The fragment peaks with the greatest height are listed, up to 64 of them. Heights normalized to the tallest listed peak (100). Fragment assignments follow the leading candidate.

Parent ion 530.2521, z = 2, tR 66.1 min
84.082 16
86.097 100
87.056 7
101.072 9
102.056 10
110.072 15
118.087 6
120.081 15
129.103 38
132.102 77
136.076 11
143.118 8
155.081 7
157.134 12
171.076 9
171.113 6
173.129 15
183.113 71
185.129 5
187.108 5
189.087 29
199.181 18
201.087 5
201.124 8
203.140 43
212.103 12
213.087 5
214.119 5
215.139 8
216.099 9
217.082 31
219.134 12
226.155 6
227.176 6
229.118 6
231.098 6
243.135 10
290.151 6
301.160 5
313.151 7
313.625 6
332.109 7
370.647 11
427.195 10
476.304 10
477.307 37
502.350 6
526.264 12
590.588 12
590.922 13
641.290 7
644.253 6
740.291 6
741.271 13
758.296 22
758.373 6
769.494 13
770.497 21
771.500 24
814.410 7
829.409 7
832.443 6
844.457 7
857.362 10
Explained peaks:
m/z 86.097: imm(L/I)
m/z 87.056: imm(N)
m/z 102.056: imm(E)
m/z 132.102: y1
m/z 185.129: y2-H2O
m/z 189.087: a2
m/z 203.140: y2
m/z 217.082: b2
m/z 313.151: PNT internal
m/z 332.109: b3
m/z 427.195: PNTN internal
m/z 526.264: PNTNV internal
m/z 644.253: b6
m/z 740.291: b7-H2O
m/z 741.271: b7-NH3
m/z 758.296: b7
m/z 857.362: b8
Candidate: SEDPNTNVAL
Posterior probability: 99%
Other contenders: none
PTMs: none
Cleavages seen: 6 of 9
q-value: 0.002
Organism: Homo sapiens
Observed mass: 1058.490 Da

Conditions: The sample material stems from Homo sapiens. Experimental condition: strain: HAP1; material: cultured cells; extract: HLA class I immunopeptides (W6/32 immunoprecipitation). Data were acquired on peptides that had not been treated with a protease. Instrument: Q Exactive HF (fragmentation by HCD).